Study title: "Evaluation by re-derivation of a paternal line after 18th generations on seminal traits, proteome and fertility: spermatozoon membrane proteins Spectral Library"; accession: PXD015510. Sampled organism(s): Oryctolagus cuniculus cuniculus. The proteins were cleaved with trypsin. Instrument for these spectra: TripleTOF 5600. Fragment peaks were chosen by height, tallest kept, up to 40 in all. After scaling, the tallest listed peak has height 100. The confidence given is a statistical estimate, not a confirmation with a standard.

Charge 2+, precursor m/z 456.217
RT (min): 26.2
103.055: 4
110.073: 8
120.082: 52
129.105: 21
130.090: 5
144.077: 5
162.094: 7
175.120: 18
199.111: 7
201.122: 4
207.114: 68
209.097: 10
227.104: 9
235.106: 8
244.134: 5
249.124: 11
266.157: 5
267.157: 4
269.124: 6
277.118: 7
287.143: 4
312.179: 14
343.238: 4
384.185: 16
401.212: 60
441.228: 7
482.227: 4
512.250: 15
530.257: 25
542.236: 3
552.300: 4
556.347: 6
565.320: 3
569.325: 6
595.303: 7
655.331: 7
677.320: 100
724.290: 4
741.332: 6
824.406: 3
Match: SFFEPER, confident
PTMs: none
Molecular formula: C42H58N10O13
Theoretical neutral mass: 910.4185 Da
Backbone bonds with an ion: 5 of 6
Organism: Oryctolagus cuniculus
Measured neutral mass: 910.419 Da
Stretches of unproven order: P5-E6
What each peak is: [(120.082, "F immonium"), (175.120, "y1"), (207.114, "a2"), (227.104, "internal-EP"), (235.106, "b2"), (249.124, "internal-FE-CO"), (277.118, "internal-FE"), (384.185, "y3-NH3"), (401.212, "y3"), (512.250, "y4-H2O"), (530.257, "y4"), (677.320, "y5"), (824.406, "y6")]